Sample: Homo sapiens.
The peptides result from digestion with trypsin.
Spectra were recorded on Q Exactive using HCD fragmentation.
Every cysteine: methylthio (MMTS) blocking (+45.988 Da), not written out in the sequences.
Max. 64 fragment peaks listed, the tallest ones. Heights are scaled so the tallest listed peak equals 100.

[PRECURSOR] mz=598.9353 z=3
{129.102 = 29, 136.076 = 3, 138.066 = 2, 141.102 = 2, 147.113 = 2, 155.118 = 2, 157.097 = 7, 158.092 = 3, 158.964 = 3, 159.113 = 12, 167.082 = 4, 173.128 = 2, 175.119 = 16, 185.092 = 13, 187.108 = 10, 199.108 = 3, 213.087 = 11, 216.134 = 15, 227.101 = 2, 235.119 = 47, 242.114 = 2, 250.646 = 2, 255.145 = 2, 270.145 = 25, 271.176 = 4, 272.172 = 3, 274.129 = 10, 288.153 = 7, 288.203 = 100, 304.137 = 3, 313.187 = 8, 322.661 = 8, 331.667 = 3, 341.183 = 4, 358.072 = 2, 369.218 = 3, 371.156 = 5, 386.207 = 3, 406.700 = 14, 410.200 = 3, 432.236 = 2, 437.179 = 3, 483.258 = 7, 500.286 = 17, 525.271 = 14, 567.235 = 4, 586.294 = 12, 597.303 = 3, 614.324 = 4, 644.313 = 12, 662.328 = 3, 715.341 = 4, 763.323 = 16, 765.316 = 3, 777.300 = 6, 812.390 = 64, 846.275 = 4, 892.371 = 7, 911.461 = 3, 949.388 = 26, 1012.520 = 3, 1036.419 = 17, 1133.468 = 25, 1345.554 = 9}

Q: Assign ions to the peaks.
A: y2 at 288.203, b2 at 235.119, y8 at 949.388, y10 at 1133.468, y9 at 1036.419, y4 at 500.286, y1 at 175.119, y6 at 763.323, internal SK at 216.134, internal PS at 185.092, b6-H2O at 644.313, internal PD at 213.087, y12 at 1345.554, b6-H2O^2+ at 322.661, internal PSK at 313.187, y4-NH3 at 483.258, y7 at 892.371, internal PS-CO at 157.097, internal PSGE at 371.156, internal PS-H2O at 167.082, y2-NH3 at 271.176, internal KPD at 341.183, y5 at 614.324, y10^2+ at 567.235, y3-NH3 at 386.207, y5-NH3 at 597.303, b6^2+ at 331.667, b6 at 662.328, b3-H2O at 304.137, y1-NH3 at 158.092, y4^2+ at 250.646, b4-H2O at 432.236, internal PSG at 242.114

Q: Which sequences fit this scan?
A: HPSKPDPSGECNPDLR (very strong, 99%)

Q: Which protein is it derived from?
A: Histone-binding protein RBBP4 (RBBP4, Q09028), residues 157 to 172.

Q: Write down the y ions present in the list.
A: y1, y2, y4, y5, y6, y7, y8, y9, y10 and y12.